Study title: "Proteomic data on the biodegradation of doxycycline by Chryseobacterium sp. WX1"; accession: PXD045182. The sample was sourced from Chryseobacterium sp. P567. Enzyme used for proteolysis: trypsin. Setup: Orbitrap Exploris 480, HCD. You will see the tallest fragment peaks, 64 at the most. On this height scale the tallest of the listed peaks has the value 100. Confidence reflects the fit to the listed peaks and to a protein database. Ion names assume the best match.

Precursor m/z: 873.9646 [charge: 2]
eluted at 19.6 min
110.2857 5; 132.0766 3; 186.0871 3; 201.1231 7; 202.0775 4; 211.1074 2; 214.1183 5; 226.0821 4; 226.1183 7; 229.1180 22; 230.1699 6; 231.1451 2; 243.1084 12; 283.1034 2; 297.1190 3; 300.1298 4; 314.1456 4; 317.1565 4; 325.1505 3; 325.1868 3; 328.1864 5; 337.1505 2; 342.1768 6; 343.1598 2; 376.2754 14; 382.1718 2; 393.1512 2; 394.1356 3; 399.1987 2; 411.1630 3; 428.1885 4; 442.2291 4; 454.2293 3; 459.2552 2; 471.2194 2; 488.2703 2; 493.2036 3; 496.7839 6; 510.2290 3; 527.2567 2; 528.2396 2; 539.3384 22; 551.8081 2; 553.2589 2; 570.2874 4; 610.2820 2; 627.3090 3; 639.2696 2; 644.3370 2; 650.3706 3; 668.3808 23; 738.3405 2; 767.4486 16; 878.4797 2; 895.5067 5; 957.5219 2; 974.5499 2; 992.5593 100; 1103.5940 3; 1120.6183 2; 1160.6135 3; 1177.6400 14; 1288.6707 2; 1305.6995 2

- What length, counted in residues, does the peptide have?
  A total of 13 residues.

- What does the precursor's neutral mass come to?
  1745.915 Da; that is (m/z − 1.00728) times 2.

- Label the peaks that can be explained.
  376.2754: y1
539.3384: y2
668.3808: y3
767.4486: y4
895.5067: y5
992.5593: y6
496.7839: y6^2
1120.6183: y7
1177.6400: y8
1305.6995: y9
229.1180: b2
328.1864: b3
442.2291: b4
570.2874: b5
627.3090: b6
650.3706: y3-H2O
878.4797: y5-NH3
974.5499: y6-H2O
488.2703: y6-NH3^2
1103.5940: y7-NH3
551.8081: y7-H2O^2
1160.6135: y8-NH3
1288.6707: y9-NH3
211.1074: b2-H2O
553.2589: b5-NH3
610.2820: b6-NH3
738.3405: b7-NH3
201.1231: a2
186.0871: internal QG
214.1183: internal VN
226.1183: internal QP
243.1084: internal NQ
300.1298: internal NQG
314.1456: internal QGQ
325.1505: internal EVN-H2O
325.1868: internal PQV
342.1768: internal VNQ
343.1598: internal EVN
399.1987: internal VNQG
428.1885: internal NQGQ
454.2293: internal PQVE
471.2194: internal EVNQ
230.1699: whole tag

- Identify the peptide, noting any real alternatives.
  VEVNQGQPQVEYK(tmt)
Posterior probability: 99%

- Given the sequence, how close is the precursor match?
  We calculate m/z 873.9648, so the error is -0.3 ppm.

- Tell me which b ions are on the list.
  b2, b3, b4, b5 and b6.